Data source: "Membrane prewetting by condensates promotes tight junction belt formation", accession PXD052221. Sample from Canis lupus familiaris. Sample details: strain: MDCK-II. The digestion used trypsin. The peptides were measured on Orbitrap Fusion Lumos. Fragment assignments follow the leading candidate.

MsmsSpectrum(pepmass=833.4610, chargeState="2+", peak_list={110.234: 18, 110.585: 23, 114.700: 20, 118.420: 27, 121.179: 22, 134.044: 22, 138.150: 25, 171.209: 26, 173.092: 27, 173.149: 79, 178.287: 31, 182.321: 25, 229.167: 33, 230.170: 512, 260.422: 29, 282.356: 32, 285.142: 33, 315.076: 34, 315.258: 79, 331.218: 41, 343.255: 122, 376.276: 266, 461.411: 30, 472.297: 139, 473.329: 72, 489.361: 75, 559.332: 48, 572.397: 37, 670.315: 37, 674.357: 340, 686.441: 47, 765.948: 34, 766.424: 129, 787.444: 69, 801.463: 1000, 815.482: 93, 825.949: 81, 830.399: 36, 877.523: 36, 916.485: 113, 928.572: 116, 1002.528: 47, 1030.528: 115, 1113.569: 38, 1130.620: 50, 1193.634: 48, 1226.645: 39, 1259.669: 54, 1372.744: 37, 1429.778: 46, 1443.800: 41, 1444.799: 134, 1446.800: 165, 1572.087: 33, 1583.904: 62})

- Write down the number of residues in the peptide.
  The peptide is 10 residues long.

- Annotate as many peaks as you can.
  y1 at 376.276 | y2 at 489.361 | b1 at 343.255 | b2 at 472.297 | b3 at 559.332 | b4 at 674.357 | b5 at 787.444 | b6 at 916.485 | b7 at 1030.528 | y3-CH4SO at 572.397 | y4-CH4SO at 686.441 | y5-CH4SO at 815.482 | y6-CH4SO at 928.572 | y9-CH4SO at 1259.669 | b8-CH4SO at 1113.569 | b9-CH4SO at 1226.645 | a1 at 315.258 | a7 at 1002.528 | parent-CH4SO++ at 801.463 | whole tag at 230.170

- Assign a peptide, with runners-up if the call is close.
  (tmt)-LESDIENM(ox)LK(tmt)
Confidence: very strong
Not ruled out: none found